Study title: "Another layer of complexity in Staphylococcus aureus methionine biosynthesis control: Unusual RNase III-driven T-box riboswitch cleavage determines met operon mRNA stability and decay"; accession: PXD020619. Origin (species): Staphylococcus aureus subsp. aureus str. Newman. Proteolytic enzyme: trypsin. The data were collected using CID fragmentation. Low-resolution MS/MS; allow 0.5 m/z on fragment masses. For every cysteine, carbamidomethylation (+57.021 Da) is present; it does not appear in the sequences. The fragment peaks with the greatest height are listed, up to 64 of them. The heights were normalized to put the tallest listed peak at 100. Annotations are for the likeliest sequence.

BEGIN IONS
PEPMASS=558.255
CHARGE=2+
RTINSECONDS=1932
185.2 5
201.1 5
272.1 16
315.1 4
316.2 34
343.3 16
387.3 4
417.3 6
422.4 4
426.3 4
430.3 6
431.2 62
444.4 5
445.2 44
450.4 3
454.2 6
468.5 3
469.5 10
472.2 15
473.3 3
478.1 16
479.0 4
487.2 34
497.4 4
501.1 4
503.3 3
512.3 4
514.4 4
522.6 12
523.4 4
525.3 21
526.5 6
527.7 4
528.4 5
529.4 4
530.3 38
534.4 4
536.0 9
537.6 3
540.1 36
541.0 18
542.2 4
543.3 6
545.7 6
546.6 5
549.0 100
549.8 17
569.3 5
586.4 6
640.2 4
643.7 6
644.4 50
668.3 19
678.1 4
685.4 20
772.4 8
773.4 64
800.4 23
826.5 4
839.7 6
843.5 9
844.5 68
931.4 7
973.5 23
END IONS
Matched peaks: y1+ 185.2; y2+ 316.2; y3+ 431.2; y4+ 530.3; y5+ 644.4; y6+ 773.4; y6++ 387.3; y7+ 844.5; y8+ 973.5; y8++ 487.2; b3+ 272.1; b4+ 343.3; b5+ 472.2; b6+ 586.4; b7+ 685.4; b8+ 800.4; b9+ 931.4; y4-H2O+ 512.3; y7-H2O+ 826.5; b5-H2O+ 454.2; b6-NH3+ 569.3; b7-NH3+ 668.3; a4+ 315.1; a8+ 772.4; p-H2O++ 549.0; b5+ iso1 473.3
Assignment: AAEAENVDMR(+10.01)
Probability correct: 99%
Theoretical neutral mass: 1114.4952 Da
Explained intensity: 67%
Cleavages seen: 8 of 9
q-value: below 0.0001
Protein match: Translation initiation factor IF-2 (infB, A6QGG8)
Protein's organism: Staphylococcus aureus
Observed mass: 1114.495 Da
Order not shown by the fragments: none